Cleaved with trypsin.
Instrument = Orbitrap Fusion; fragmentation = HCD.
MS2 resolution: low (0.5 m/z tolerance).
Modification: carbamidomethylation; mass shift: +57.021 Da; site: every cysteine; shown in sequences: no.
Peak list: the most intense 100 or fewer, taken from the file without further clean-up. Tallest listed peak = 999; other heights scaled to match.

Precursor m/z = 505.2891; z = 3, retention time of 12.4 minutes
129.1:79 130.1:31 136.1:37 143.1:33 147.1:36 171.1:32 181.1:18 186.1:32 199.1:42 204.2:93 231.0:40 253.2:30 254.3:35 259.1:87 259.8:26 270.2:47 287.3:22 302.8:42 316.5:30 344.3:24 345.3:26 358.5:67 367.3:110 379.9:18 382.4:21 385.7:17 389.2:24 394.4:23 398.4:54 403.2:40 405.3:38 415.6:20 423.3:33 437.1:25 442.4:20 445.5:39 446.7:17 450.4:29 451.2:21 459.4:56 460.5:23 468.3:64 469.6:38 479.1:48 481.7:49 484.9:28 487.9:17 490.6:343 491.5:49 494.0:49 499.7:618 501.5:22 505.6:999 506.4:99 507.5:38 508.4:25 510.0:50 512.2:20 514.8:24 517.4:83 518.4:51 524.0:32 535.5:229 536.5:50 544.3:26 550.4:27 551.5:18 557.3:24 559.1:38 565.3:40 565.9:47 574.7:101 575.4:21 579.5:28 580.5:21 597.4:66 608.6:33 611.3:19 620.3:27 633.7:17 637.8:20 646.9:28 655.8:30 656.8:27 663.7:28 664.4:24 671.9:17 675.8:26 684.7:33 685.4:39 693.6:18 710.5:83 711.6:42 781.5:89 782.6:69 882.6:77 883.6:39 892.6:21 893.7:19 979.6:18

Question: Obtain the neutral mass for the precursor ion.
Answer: By the relation M = (m/z − 1.00728) × 3, M is 1512.845 Da.

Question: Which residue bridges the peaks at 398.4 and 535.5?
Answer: The peaks are 137.1 apart, matching histidine (H) with residue mass 137.1.

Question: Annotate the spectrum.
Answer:
ion	m/z
y2 +GK	204.2
y3 +Y	367.3
y4 +T	468.3
y5 +E	597.4
y6 +L	710.5
y7 +A	781.5
y8 +T	882.6
y9 +P	979.6
y9++	490.6
b3 +IRK	398.4
b4 +H	535.5
b8++	459.4
b10++ +ET	574.7
b4-H2O	517.4
b6-H2O++	358.5
parent-H2O+++	499.7
b4 13C	536.5
y6 13C	711.6
y8 13C	883.6

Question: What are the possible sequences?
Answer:
1. IRKHPTALETYGK [firm, 99%]

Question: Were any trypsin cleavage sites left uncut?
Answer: The chain stayed uncut after R2 and K3, which makes 2.

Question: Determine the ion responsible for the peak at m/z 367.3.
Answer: The peak at m/z 367.3 comes from y3, that is, the last 3 residues (YGK), charge 1+.

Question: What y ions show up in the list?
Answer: y2, y3, y4, y5, y6, y7, y8 and y9.

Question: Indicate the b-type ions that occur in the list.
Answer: b3, b4, b8 and b10.